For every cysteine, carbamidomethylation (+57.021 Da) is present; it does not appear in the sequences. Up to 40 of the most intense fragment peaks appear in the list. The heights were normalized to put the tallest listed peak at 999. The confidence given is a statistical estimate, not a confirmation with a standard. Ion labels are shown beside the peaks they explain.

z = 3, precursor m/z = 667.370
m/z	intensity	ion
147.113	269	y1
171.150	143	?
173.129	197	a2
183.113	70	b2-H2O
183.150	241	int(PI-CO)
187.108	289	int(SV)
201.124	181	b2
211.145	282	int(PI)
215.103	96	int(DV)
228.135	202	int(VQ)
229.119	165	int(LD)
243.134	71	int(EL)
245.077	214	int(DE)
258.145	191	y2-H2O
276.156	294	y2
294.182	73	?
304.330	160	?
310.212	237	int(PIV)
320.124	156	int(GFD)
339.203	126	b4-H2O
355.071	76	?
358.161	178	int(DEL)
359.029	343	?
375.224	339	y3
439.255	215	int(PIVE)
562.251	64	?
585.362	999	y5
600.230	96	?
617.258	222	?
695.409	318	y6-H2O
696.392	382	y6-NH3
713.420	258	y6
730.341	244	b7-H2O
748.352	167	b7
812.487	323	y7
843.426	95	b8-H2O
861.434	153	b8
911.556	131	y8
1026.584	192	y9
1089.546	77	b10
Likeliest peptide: ISVGFDELLDVVQPIVEK
Match confidence: secure, 99%
Competing matches: none found
Formula: C92H150N20O29; Matched intensity: 86%; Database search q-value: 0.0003; Neutral mass: 1999.088 Da; Peptide ends: one end was not made by the enzyme

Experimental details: Proteins were digested with trypsin. Note that the instrument was Q Exactive.